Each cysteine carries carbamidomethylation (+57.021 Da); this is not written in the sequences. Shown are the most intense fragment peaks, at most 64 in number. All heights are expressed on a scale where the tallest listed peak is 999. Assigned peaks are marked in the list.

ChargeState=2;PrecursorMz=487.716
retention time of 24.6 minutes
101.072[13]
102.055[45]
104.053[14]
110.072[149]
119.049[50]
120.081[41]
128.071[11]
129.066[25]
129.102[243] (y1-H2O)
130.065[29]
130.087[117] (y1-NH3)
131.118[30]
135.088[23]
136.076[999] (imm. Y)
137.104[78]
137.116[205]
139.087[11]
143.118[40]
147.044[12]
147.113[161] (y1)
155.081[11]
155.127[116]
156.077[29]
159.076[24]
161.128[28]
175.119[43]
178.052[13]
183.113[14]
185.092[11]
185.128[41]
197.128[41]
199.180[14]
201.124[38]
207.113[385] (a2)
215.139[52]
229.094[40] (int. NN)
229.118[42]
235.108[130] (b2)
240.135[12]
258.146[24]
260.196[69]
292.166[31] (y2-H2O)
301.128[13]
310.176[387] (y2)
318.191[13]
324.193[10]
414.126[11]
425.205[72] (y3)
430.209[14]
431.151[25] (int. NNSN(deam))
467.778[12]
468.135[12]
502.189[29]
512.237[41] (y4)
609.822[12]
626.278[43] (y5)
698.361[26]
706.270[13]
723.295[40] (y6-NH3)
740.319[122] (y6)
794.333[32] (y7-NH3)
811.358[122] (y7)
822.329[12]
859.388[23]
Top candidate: YANNSN(deam)YK
Reliability: 99%
Elemental formula: C42H59N11O16
Calculated mass: 973.4141 Da
Cleavages seen: 7 of 7
Residues the ladder does not order: none

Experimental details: The sample comes from Homo sapiens. Sample details: material: formalin-fixed paraffin-embedded tumor tissue; clinical group: diffuse large B-cell lymphoma; mixed: patient tumor and super-SILAC cell line standard; extract: tryptic peptides, strong anion exchange fractionation. Protease used: trypsin. Fragmentation | HCD.